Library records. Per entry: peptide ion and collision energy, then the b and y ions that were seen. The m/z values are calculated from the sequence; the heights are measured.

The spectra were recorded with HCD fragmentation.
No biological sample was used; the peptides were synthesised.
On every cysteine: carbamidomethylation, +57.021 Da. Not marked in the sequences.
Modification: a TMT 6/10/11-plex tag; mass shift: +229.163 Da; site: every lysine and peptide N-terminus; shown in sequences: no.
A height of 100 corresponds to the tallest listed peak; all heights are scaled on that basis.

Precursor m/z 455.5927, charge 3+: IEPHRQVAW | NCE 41
mass=472.2969;height=100 b2
mass=431.7585;height=77 b5^2+
mass=343.2543;height=51 b1
mass=495.7878;height=39 b6^2+
mass=205.0972;height=32 y1
mass=569.3496;height=19 b3
mass=706.4086;height=18 b4
mass=545.3220;height=15 b7^2+
mass=659.3624;height=9 y5
mass=796.4213;height=7 y6
mass=276.1343;height=5 y2
mass=353.7079;height=5 b4^2+
mass=580.8405;height=2 b8^2+
mass=893.4741;height=2 y7

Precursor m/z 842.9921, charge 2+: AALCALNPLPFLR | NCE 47
mass=301.2073;height=100 b1
mass=372.2444;height=88 b2
mass=175.1190;height=64 y1
mass=716.3962;height=51 b5
mass=645.3591;height=47 b4
mass=485.3285;height=44 b3
mass=532.3242;height=26 y4
mass=829.4803;height=17 b6
mass=943.5233;height=17 b7
mass=742.4610;height=13 y6
mass=288.2030;height=11 y2
mass=435.2714;height=4 y3
mass=856.5040;height=4 y7
mass=1040.6251;height=4 y9
mass=1200.6558;height=4 y10
mass=969.5880;height=3 y8
mass=1313.7399;height=1 y11
mass=1384.7770;height=1 y12

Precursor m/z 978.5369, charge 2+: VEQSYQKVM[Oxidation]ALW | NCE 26
mass=876.4919;height=100 b11^2+
mass=819.9499;height=36 b10^2+
mass=710.9136;height=18 b8^2+
mass=784.4313;height=18 b9^2+
mass=661.3795;height=11 b7^2+
mass=458.2812;height=9 b2
mass=329.2386;height=8 b1
mass=964.4937;height=6 b6
mass=586.3398;height=5 b3
mass=1627.8352;height=5 y11
mass=673.3718;height=4 b4
mass=836.4351;height=4 b5
mass=1370.7340;height=4 y9
mass=1420.8201;height=4 b8
mass=992.5800;height=3 y6
mass=1321.7516;height=3 b7
mass=1498.7926;height=3 y10
mass=1120.6387;height=2 y7
mass=1283.7019;height=2 y8
mass=536.2537;height=1 y4

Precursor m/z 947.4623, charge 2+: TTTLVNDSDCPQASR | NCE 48
mass=533.3132;height=100 b3
mass=331.2179;height=79 b1
mass=175.1190;height=69 y1
mass=432.2656;height=65 b2
mass=718.3301;height=64 y6
mass=646.3973;height=56 b4
mass=558.2994;height=34 y5
mass=262.1510;height=20 y2
mass=333.1881;height=19 y3
mass=745.4657;height=17 b5
mass=920.3890;height=13 y8
mass=974.5356;height=6 b7
mass=859.5087;height=4 b6
mass=1176.5946;height=3 b9

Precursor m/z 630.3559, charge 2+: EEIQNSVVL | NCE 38
mass=601.3395;height=100 b3
mass=729.3980;height=88 b4
mass=930.4730;height=62 b6
mass=488.2554;height=61 b2
mass=231.1703;height=37 y2
mass=843.4410;height=34 b5
mass=1029.5414;height=15 b7
mass=359.2128;height=7 b1
mass=132.1019;height=6 y1